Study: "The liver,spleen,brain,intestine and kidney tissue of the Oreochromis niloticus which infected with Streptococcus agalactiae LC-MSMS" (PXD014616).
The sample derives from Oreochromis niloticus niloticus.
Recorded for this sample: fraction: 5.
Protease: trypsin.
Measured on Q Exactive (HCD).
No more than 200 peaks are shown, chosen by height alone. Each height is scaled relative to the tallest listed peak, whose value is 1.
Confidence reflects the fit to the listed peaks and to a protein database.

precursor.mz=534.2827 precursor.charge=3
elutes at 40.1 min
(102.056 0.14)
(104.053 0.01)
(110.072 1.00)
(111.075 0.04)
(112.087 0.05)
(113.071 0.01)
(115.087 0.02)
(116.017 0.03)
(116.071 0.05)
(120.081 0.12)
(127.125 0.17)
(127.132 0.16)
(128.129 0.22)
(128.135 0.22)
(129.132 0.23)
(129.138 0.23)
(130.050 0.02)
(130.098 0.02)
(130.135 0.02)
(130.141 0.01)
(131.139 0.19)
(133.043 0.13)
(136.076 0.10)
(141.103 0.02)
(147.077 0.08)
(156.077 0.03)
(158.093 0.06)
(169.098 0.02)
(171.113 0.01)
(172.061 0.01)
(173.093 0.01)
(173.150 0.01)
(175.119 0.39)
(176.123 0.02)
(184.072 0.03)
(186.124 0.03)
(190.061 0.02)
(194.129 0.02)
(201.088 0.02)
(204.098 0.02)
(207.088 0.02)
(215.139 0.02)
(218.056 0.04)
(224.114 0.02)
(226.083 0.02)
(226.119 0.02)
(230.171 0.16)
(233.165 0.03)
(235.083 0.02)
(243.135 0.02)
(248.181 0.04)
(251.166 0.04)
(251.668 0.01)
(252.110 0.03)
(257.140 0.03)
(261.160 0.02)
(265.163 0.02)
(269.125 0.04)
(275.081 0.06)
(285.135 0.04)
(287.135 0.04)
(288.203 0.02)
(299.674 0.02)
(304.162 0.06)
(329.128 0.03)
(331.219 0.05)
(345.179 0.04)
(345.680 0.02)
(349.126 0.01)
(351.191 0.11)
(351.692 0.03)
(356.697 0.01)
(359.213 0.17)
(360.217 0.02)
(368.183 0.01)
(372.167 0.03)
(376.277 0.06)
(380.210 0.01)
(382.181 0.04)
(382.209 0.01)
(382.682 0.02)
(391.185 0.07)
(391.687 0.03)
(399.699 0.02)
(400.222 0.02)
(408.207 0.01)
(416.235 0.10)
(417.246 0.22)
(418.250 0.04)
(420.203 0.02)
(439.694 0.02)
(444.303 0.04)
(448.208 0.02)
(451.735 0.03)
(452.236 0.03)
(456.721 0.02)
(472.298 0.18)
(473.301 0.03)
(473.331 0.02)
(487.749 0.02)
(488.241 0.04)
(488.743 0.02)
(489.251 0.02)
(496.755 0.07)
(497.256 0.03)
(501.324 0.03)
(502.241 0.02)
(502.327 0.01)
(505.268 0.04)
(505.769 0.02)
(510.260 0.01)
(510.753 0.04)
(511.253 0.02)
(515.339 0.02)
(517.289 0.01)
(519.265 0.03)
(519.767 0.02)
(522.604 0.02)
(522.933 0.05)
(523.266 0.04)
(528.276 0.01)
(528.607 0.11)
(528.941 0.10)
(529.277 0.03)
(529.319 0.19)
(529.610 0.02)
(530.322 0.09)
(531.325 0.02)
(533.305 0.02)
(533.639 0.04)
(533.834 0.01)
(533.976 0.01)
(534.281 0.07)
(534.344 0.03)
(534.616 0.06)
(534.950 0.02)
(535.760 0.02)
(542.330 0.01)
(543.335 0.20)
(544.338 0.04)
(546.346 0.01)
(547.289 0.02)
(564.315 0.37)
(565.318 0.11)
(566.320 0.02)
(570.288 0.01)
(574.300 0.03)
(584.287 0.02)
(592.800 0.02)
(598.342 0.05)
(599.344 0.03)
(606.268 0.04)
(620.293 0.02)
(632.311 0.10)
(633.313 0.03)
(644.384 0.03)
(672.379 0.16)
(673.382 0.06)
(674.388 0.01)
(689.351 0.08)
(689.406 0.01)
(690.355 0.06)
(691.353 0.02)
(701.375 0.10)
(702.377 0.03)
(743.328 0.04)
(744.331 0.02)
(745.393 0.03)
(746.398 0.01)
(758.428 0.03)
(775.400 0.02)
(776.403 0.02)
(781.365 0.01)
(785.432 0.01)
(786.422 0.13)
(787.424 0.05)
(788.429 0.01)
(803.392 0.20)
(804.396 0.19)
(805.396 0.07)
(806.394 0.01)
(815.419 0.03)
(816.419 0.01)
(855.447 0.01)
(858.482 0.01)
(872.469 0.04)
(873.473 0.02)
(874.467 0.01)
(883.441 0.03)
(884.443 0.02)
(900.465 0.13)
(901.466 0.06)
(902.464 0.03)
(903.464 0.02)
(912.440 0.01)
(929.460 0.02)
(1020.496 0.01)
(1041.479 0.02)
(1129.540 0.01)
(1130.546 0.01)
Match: [TMT6plex]-ELAENNHFLER 99%
Precursor mass error: +3.4 ppm; Matched intensity: 66%; Bond coverage: 10 of 10; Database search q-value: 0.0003; Species: Oreochromis niloticus; Observed mass: 1599.826 Da
What each peak is: 175.119 (y1), 304.162 (y2), 417.246 (y3), 564.315 (y4), 701.375 (y5), 351.191 (y5^2), 815.419 (y6), 929.460 (y7), 1129.540 (y9), 359.213 (b1), 472.298 (b2), 543.335 (b3), 672.379 (b4), 786.422 (b5), 900.465 (b6), 519.265 (b7^2), 592.800 (b8^2), 158.093 (y1-NH3), 287.135 (y2-NH3), 400.222 (y3-NH3), 547.289 (y4-NH3), 399.699 (y6-NH3^2), 912.440 (y7-NH3), 456.721 (y7-NH3^2), 1041.479 (y8-NH3), 883.441 (b6-NH3), 1020.496 (b7-NH3), 510.260 (b7-H2O^2), 510.753 (b7-NH3^2), 584.287 (b8-NH3^2), 331.219 (a1), 444.303 (a2), 515.339 (a3), 644.384 (a4), 758.428 (a5), 872.469 (a6), 528.276 (prec-H2O^3), 528.607 (prec-NH3^3), 534.281 (prec^3), 173.093 (int AE-CO), 201.088 (int AE), 215.139 (int LE-CO), 224.114 (int NH-CO), 233.165 (int FL-CO), 243.135 (int LE), 252.110 (int NH), 257.140 (int HF-CO), 261.160 (int FL), 285.135 (int HF), 102.056 (imm. E), 110.072 (imm. H), 112.087 (imm. R-NH3), 120.081 (imm. F), 230.171 (tag ion), 127.125 (tag reporter), 127.132 (tag reporter), 128.129 (tag reporter), 128.135 (tag reporter), 129.132 (tag reporter), 129.138 (tag reporter), 130.135 (tag reporter), 130.141 (tag reporter), 131.139 (tag reporter), 111.075 (imm. H iso1), 176.123 (y1 iso1), 351.692 (y5^2 iso1), 360.217 (b1 iso1), 418.250 (y3 iso1), 473.301 (b2 iso1), 511.253 (b7-NH3^2 iso1), 519.767 (b7^2 iso1), 528.941 (prec-NH3^3 iso1), 529.277 (prec-NH3^3 iso2), 529.610 (prec-NH3^3 iso3), 534.616 (prec^3 iso1), 534.950 (prec^3 iso2), 544.338 (b3 iso1), 565.318 (y4 iso1), 566.320 (y4 iso2), 673.382 (b4 iso1), 674.388 (b4 iso2), 702.377 (y5 iso1), 787.424 (b5 iso1), 788.429 (b5 iso2), 816.419 (y6 iso1), 873.473 (a6 iso1), 884.443 (b6-NH3 iso1), 901.466 (b6 iso1), 902.464 (b6 iso2), 903.464 (b6 iso3), 1130.546 (y9 iso1)